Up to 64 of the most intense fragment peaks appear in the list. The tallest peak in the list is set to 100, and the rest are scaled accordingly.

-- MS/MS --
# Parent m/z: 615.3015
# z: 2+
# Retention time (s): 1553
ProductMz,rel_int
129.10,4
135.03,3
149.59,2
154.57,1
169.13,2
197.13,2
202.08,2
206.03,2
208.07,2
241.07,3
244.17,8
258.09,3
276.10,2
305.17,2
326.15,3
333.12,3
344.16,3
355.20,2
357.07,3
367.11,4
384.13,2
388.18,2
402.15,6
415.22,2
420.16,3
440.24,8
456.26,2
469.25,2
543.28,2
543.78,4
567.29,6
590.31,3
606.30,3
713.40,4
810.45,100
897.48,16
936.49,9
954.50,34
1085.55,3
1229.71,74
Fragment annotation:
y2 +PK 244.17
y6 713.40
y7 +P 810.45
y8 +S 897.48
y9 +G 954.50
y10 +M 1085.55
y10^2 543.28
b3 +GSM 276.10
b4 +G 333.12
b5 +S 420.16
y1-H2O 129.10
y3-NH3 355.20
y8-H2O^2 440.24
y9-H2O 936.49
b3-H2O 258.09
b5-H2O 402.15
parent-H2O^2 606.30
internal PV-CO 169.13
internal PV 197.13
internal PVNQQ 567.29
Candidate: GSMGSPVNQQPK
Match probability: 99%
Chemical formula: C50H84N16O18S; Calculated mass: 1228.5870 Da; Precursor error: +1.2 ppm; Share of listed intensity explained: 65%; Species: Homo sapiens; Observed mass: 1228.588 Da; Residues whose order the peaks leave open: G1-S2, V7-Q10, P11-K12

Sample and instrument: Source organism: Homo sapiens. Conditions of this sample: material: primary tumor tissue (colon); clinical group: gastrointestinal stromal tumor; extract: HLA class I peptides (W6/32 immunoprecipitation). Note that the peptides were measured with no protease digestion. Instrument used: Orbitrap Ascend.